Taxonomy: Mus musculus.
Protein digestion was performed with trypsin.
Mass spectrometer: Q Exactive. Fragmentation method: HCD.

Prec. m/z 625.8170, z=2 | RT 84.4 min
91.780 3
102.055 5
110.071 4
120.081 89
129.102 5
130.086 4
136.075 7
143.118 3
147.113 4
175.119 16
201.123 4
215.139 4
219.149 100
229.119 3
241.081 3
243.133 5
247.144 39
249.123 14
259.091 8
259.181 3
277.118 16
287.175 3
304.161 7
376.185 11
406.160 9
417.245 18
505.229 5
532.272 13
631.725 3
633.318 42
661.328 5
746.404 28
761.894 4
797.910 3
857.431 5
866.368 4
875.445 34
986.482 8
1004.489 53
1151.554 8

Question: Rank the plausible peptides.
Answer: VFEELTDIER
Certainty: 0.99
Not ruled out: -

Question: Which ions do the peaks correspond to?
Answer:
  102.06 imm(E)
  120.08 imm(F)
  175.12 y1
  201.12 internal-DI-CO
  215.14 internal-LT
  219.15 a2
  229.12 internal-DI
  241.08 internal-EE-H2O
  243.13 internal-EL
  247.14 b2
  249.12 internal-FE-CO
  259.09 internal-EE
  277.12 internal-FE
  304.16 y2
  376.19 b3
  406.16 internal-FEE
  417.25 y3
  505.23 b4
  532.27 y4
  633.32 y5
  746.40 y6
  857.43 y7-H2O
  875.45 y7
  986.48 y8-H2O
  1004.49 y8
  1151.55 y9

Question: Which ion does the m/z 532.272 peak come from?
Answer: m/z 532.272 is labelled y4, which refers to the last 4 residues (DIER), charge 1+.

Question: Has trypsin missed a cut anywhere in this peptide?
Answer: No site was missed.

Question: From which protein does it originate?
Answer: Rod cGMP-specific 3',5'-cyclic phosphodiesterase subunit alpha (Pde6a, P27664), residues 248 to 257; it is shared, with other genes numbering 1.

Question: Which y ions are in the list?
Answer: y1, y2, y3, y4, y5, y6, y7, y8 and y9.